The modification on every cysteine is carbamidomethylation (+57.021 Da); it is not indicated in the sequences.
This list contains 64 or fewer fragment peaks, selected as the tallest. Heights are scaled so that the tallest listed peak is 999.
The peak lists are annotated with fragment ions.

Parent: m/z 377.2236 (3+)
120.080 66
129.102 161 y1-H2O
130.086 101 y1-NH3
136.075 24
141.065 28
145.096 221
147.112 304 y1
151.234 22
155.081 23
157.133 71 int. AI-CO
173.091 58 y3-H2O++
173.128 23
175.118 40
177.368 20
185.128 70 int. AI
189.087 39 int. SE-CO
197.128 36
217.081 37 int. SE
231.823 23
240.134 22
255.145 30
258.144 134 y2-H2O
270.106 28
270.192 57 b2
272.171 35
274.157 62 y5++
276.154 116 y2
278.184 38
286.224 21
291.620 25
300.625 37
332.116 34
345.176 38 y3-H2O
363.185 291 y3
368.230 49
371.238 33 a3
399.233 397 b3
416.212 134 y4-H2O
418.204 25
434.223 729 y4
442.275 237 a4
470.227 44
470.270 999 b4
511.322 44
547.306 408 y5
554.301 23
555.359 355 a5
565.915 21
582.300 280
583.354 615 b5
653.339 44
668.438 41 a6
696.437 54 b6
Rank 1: RIEAIIASEK
Est. probability: 99%
Monoisotopic mass: 1128.6503 Da
Share of listed intensity explained: 81%
Bond coverage: 8 of 9
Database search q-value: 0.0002
Observed mass: 1128.649 Da

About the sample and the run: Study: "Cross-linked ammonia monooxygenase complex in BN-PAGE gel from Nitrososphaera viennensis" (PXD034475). This sample is of Nitrososphaera viennensis EN76 origin. Conditions of this sample: strain: EN76; material: membrane protein complex (ammonia monooxygenase band); treatment: DSSO cross-linking; medium: freshwater medium with ammonium chloride and pyruvate, continuous culture; extract: DDM membrane extract, BN-PAGE band 7. The digest was prepared with trypsin. Run on Q Exactive HF, fragmented with HCD.